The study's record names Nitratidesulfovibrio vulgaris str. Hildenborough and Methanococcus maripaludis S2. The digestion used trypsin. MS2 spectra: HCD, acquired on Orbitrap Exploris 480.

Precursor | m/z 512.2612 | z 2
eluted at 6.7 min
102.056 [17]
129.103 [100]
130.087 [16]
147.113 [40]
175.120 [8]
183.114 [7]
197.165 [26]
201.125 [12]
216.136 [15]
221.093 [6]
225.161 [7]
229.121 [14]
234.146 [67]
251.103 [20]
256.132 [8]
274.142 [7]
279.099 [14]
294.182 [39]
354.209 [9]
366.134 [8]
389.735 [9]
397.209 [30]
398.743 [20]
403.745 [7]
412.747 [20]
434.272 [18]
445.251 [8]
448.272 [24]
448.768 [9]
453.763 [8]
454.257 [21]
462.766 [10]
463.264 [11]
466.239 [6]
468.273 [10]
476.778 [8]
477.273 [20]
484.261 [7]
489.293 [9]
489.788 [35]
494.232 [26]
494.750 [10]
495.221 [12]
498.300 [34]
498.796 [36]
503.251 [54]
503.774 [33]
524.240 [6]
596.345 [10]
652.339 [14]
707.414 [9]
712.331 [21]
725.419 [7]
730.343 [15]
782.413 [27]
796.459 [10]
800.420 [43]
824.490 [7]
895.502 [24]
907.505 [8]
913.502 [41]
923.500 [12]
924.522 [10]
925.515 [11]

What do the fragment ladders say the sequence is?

The precursor ion at m/z 512.2612 carries charge 2+, so its neutral mass is 1022.508 Da.

Series: y; read from: C-terminus; start: water plus a proton (19.018):
y1 147.113: +128.095 = K
y2 294.182: +147.069 = F
y4 524.240: +230.058 = perhaps D + D
y5 652.339: +128.099 = K
From: last y ion; to: whole peptide (MH+); difference: 371.18 = a gap (residues unknown)

Combined: <gap 371.18>K<gap 230.058>FK. These steps give only the mass of each gap.

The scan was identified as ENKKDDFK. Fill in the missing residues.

371.18 Da is ENK, whose residues add up to 371.180.
230.058 Da is DD, whose residues add up to 230.054.
Calculated mass 1022.503 Da; observed 1022.508 Da.

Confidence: almost certain
Matched peaks: 147.11 y1, 294.18 y2, 524.24 y4, 652.34 y5, 730.34 b6, 129.10 y1-H2O, 130.09 y1-NH3, 712.33 b6-H2O, 102.06 a1, 503.25 precursor-H2O(2+)